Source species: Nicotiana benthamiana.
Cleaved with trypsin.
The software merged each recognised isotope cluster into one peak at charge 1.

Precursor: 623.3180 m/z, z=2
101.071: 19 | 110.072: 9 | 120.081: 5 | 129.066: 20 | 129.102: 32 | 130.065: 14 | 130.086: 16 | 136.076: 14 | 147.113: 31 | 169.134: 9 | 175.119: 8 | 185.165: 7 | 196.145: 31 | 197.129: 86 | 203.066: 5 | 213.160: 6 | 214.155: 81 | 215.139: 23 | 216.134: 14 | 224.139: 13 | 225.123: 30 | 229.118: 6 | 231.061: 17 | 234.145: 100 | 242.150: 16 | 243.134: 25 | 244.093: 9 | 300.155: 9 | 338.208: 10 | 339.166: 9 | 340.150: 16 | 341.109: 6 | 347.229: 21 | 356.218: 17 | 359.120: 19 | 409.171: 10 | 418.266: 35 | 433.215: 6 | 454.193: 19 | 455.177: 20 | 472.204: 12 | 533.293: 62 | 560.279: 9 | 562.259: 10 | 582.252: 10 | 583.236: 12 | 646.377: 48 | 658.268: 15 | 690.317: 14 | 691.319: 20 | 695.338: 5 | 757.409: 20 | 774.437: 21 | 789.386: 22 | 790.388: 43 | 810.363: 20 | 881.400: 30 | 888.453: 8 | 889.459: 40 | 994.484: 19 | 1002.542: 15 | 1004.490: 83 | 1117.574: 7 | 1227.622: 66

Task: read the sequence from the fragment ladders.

A precursor at m/z 623.3180 with charge 2+ means a neutral mass of 1244.621 Da.

Take water plus a proton (19.018) as the start and read the y series from the C-terminus:
y1 147.113: +128.095 = K
y2 234.145: +87.032 = S
y3 347.229: +113.084 = L/I
y4 418.266: +71.037 = A
y5 533.293: +115.027 = D
y6 646.377: +113.084 = L/I
y7 774.437: +128.060 = Q
y8 889.459: +115.022 = D
y9 1004.490: +115.031 = D
y10 1117.574: +113.084 = L/I
End of the y ladder to MH+: 128.05 = Q

b series (read from the N-terminus; start 1.007, a proton):
b2 242.150: +241.143 = a gap that may be L/I + Q (this step gives no order)
b4 472.204: +230.054 = maybe D + D

Sequence matched: QIDDQIDAISK (theoretical mass 1244.625 Da). The mass differences alone cannot distinguish L from I.

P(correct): 0.99
Peaks accounted for: {"y1": 147.113, "y2": 234.145, "y3": 347.229, "y4": 418.266, "y5": 533.293, "y6": 646.377, "y7": 774.437, "y8": 889.459, "y9": 1004.490, "y10": 1117.574, "b2": 242.150, "b4": 472.204, "y1-H2O": 129.102, "y1-NH3": 130.086, "y2-H2O": 216.134, "y7-NH3": 757.409, "b2-H2O": 224.139, "b2-NH3": 225.123, "b3-H2O": 339.166, "b3-NH3": 340.150, "b4-H2O": 454.193, "b4-NH3": 455.177, "b5-H2O": 582.252, "b5-NH3": 583.236, "b6-H2O": 695.338, "b7-H2O": 810.363, "b8-H2O": 881.400, "b9-H2O": 994.484, "a1": 101.071, "a2": 214.155, "internal DD-CO": 203.066, "internal ID": 229.118, "internal DD": 231.061, "internal DQ": 244.093, "internal IDA": 300.155, "internal DDQ": 359.120}